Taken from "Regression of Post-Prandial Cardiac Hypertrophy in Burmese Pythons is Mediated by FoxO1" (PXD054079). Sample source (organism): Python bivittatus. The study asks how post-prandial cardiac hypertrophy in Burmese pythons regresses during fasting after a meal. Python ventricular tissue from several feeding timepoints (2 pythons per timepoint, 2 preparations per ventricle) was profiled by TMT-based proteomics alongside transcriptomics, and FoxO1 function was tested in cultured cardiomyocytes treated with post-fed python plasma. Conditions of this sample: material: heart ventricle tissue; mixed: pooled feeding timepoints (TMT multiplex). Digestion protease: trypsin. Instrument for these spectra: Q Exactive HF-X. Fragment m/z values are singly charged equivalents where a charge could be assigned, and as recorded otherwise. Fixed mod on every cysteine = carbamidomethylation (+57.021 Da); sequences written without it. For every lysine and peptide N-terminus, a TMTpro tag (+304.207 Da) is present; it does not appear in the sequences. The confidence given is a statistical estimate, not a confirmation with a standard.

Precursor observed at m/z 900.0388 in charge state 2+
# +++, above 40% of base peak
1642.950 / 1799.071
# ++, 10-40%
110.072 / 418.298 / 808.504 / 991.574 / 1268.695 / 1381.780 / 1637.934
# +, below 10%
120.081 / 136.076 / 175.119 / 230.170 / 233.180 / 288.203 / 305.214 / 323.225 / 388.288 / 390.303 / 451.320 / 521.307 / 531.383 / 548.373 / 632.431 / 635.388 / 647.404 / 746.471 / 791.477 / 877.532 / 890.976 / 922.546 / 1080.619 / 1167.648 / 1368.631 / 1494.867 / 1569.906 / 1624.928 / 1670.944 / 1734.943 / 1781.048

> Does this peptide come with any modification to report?
No, none to report.

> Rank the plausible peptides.
ILTSSANPPLNVLR
Match confidence: 99%

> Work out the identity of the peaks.
mz,ion
175.119,y1+
288.203,y2+
305.214,cleaved tag
390.303,a1+
418.298,b1+
521.307,internal PPLNV
531.383,b2+
632.431,b3+
791.477,y7-NH3+
808.504,y7+
877.532,b6+
922.546,y8+
991.574,b7+
1080.619,y10+
1167.648,y11+
1268.695,y12+
1381.780,y13+
1799.071,p+

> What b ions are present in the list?
b1, b2, b3, b6 and b7.

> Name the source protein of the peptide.
Ras GTPase-activating-like protein IQGAP2 isoform X2 (IQGAP2, A0A9F2R546), residues 804 to 817.